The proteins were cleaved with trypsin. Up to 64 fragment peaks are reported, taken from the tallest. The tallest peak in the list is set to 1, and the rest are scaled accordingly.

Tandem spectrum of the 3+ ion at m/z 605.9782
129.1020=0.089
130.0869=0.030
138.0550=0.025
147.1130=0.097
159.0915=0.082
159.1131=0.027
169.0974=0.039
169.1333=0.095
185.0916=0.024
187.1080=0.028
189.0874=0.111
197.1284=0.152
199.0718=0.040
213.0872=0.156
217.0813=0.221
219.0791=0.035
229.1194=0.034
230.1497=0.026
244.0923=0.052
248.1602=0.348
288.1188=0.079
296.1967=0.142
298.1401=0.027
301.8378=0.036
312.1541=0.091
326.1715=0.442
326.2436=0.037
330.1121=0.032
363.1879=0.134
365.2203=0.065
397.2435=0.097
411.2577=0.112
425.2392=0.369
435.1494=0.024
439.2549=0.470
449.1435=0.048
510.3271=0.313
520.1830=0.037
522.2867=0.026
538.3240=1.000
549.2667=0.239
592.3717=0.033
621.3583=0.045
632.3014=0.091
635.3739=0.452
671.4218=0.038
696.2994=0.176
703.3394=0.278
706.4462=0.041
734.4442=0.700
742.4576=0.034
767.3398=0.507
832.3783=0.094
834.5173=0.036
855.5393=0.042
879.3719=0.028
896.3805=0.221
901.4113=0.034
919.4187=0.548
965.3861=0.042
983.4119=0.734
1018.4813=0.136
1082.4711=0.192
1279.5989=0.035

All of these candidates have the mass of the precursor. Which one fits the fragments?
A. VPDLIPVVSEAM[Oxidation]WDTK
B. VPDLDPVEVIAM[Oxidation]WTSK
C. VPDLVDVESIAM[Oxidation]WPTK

Best fit: A

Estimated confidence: 99%
Assignments: y(1) = 147.11, y(2) = 248.16, y(3) = 363.19, y(4) = 549.27, y(5) = 696.30, y(6) = 767.34, y(7) = 896.38, y(8) = 983.41, y(9) = 1082.47, b(2) = 197.13, b(3) = 312.15, b(4) = 425.24, b(5) = 538.32, b(6) = 635.37, b(7) = 734.44, y(1)-H2O = 129.10, y(1)-NH3 = 130.09, y(2)-H2O = 230.15, y(5)-CH4SO = 632.30, y(6)-CH4SO = 703.34, y(7)-CH4SO = 832.38, y(8)-CH4SO = 919.42, y(9)-CH4SO = 1018.48, a(2) = 169.13, a(4) = 397.24, a(5) = 510.33, a(7) = 706.45, int(VS-CO) = 159.11, int(VS-H2O) = 169.10, int(PD-CO) = 185.09, int(VS) = 187.11, int(SE-CO) = 189.09, int(SE-H2O) = 199.07, int(PD) = 213.09, int(SE) = 217.08, int(AM[Oxidation]) = 219.08, int(DL) = 229.12, int(SEA) = 288.12, int(PVV) = 296.20, int(PDL) = 326.17, int(PDLI) = 439.25, int(AM[Oxidation]WD) = 520.18, imm. W = 159.09
Probable co-eluting peptide: DAGLIAGLNVLR, charge 2, m/z 606.36; its peaks: b(3) = 244.09, y(6) = 671.42, y(7) = 742.46, y(8) = 855.54